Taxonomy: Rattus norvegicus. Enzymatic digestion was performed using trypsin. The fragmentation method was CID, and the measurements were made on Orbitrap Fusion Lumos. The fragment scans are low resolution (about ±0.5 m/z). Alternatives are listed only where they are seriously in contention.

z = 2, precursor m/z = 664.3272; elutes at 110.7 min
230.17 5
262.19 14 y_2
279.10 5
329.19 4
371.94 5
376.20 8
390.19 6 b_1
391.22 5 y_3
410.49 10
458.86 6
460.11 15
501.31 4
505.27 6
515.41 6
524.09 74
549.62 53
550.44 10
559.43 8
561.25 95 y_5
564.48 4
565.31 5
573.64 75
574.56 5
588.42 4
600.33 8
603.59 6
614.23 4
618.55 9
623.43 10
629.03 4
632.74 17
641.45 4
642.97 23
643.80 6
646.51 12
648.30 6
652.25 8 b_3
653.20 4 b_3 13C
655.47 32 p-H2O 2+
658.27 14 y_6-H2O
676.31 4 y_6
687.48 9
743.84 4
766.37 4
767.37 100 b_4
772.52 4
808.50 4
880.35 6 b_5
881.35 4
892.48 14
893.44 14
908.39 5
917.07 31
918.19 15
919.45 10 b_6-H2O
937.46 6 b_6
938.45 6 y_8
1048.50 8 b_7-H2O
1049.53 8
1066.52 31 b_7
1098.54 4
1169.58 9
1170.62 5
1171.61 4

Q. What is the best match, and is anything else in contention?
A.
1. [TMT6plex]-C[Carbamidomethyl]YVDLGESR | fairly confident, 95%

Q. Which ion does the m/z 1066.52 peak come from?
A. The annotation at m/z 1066.52 is b_7, which stands for the first 7 residues (CYVDLGE), charge 1+.

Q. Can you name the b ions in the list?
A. b1, b3, b4, b5, b6 and b7.